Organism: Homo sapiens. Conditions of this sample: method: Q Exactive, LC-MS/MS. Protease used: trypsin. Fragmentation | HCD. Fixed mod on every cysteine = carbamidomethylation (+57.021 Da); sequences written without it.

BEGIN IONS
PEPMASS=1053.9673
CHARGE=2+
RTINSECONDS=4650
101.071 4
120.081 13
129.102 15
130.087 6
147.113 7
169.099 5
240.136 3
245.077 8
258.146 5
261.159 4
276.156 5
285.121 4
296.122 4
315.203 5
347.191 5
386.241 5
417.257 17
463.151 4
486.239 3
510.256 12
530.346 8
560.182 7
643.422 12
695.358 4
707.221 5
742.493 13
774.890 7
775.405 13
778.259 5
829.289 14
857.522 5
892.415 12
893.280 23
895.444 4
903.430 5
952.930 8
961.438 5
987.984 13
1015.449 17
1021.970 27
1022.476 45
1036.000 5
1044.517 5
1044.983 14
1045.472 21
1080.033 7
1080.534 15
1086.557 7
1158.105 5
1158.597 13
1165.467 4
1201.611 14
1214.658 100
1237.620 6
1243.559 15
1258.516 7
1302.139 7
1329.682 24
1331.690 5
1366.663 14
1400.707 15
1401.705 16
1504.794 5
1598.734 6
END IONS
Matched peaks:
ion	m/z
y1	147.113
y2	261.159
y3	417.257
y4	530.346
y5	643.422
y6	742.493
y7	857.522
y10	1214.658
y11	1329.682
y12	1400.707
y15²⁺	903.430
b5	560.182
b6	707.221
b7	778.259
b8	893.280
y1-H2O	129.102
y1-NH3	130.087
b8-CH4SO	829.289
parent-CH4SO²⁺	1021.970
parent-H2O²⁺	1044.983
parent-NH3²⁺	1045.472
internal ED	245.077
internal EM[+15.9949]AD	463.151
parent-CH4SO²⁺ 13C	1022.476
y12 13C	1401.705
Top candidate: GEDEEM[+15.9949]ADPMEDVIIRNK
Confidence in the match: 0.99
Modifications: oxidation on M6
Chemical formula: C85H139N23O35S2
Protein: RRP12-like protein (RRP12, Q5JTH9)
Organism: Homo sapiens
Neutral mass: 2105.920 Da
Order not shown by the fragments: G1-D3, P9-E11